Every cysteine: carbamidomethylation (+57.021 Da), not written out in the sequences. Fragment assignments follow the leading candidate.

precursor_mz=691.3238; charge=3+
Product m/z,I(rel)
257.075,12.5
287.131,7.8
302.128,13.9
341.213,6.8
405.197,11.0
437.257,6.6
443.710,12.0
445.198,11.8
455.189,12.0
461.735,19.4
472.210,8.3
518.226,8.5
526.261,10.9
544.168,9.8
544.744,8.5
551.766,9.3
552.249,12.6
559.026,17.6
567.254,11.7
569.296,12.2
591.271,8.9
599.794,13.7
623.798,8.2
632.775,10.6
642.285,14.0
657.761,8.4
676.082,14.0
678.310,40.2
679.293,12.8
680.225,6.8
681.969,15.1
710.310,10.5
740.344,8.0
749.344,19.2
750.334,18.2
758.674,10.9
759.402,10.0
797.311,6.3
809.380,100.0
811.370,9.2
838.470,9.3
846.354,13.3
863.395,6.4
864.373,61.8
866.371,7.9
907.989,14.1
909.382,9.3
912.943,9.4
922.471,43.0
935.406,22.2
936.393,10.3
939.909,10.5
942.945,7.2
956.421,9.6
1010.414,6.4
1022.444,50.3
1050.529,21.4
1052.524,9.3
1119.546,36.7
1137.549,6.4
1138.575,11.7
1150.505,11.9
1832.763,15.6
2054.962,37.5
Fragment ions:
* 287.131 = y5-H2O++
* 405.197 = b7++
* 437.257 = b4
* 461.735 = b8++
* 591.271 = y5
* 678.310 = y6
* 749.344 = y7
* 809.380 = b7
* 846.354 = y8-H2O
* 864.373 = y8
* 922.471 = b8
* 935.406 = y9
* 1022.444 = y10
* 1050.529 = b9
* 1119.546 = b10-H2O
* 1137.549 = b10
* 1150.505 = y11
Putative IDs: {"IHVSDQELQSAN[Deamidated]ASVDDSR": 0.95}
Monoisotopic mass: 2070.9454 Da | Intensity explained: 48% | Protein: Ubiquitin-like modifier-activating enzyme 1 (Uba1, Q02053) | Protein's organism: Mus musculus | Residues whose order the peaks leave open: I1-S4, D5-E7, V15-R19

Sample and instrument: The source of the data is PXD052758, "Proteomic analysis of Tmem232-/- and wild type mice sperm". Organism(s): Mus musculus. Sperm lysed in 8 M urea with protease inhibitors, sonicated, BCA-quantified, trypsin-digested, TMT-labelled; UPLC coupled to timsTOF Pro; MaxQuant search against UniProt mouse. The sample: material: sperm from caudal epididymis; time: 8 weeks old; multiplexed genotypes: Tmem232 knockout and wild type. The digesting enzyme was trypsin. Instrument | timsTOF Pro. Processing: isotope clusters collapsed and converted to charge 1; other peaks left as measured.